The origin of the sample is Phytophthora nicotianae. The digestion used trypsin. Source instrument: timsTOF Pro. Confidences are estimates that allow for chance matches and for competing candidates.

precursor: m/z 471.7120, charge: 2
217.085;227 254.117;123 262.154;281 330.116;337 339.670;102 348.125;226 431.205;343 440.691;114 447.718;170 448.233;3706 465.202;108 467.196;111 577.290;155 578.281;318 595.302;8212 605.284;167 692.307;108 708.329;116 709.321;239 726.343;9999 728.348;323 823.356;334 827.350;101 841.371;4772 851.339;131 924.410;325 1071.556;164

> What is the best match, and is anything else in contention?
TDMFWSR
Est. probability: 99%
Competing matches: none

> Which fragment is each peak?
b2	217.085
y2	262.154
b3-18	330.116
b3	348.125
y3-17	431.205
y3	448.233
int. MFW	465.202
y4-18	577.290
y4-17	578.281
y4	595.302
y5-18	708.329
y5-17	709.321
y5	726.343
y6-18	823.356
y6	841.371

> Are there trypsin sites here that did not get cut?
Missed sites: 0.

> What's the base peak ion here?
At m/z 726.343: y5, corresponding to the last 5 residues (MFWSR), charge 1+.

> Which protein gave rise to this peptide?
Lysosomal Pro-X carboxypeptidase (AM588_10010611, A0A0W8DI44), residues 470 to 476 (shared; other genes: 4).

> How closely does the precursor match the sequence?
Calculation gives m/z 471.7105, hence an error of +3.1 ppm.